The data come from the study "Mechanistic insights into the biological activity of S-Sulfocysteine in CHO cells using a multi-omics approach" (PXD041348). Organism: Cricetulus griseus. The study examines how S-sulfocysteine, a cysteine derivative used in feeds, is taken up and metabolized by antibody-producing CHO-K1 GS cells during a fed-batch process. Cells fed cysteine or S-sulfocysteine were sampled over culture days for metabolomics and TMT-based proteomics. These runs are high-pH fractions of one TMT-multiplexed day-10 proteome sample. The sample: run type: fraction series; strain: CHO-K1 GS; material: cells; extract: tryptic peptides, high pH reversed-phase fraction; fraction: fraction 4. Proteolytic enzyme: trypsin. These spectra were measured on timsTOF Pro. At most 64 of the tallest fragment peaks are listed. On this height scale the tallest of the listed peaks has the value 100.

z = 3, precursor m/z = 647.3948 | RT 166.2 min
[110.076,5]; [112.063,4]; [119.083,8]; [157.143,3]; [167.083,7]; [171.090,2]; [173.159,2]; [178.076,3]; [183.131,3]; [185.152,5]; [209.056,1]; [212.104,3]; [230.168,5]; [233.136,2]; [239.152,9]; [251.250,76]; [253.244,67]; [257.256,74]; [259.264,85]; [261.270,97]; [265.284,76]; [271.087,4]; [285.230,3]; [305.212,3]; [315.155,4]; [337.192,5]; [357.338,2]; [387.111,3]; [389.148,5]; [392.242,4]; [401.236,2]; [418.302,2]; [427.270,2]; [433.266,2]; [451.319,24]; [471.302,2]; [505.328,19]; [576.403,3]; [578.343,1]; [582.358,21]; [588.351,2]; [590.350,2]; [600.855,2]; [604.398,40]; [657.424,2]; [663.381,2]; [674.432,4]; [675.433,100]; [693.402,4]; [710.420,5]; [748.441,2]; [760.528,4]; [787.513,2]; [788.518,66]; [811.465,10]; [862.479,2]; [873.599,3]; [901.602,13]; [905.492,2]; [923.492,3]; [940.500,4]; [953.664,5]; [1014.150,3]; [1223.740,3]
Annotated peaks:
m/z 451.32: y1
m/z 582.36: y2
m/z 710.42: y3
m/z 811.47: y4
m/z 940.50: y5
m/z 392.24: b1
m/z 505.33: b2
m/z 604.40: b3
m/z 675.43: b4
m/z 788.52: b5
m/z 901.60: b6
m/z 657.42: b4-H2O
m/z 576.40: a3
m/z 760.53: a5
m/z 305.21: tag ion
Best hit: (tmtpro)-SLVALLVETQMK(tmtpro)
Confidence: 0.99
Chemical formula: C75[13C]14H156N16[15N]4O24S
Calculated mass: 1939.1673 Da
Precursor mass error: -2.4 ppm
Matched intensity: 34%
Bond coverage: 11 of 11
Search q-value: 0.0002
Measured neutral mass: 1939.163 Da
Residues the ladder does not order: none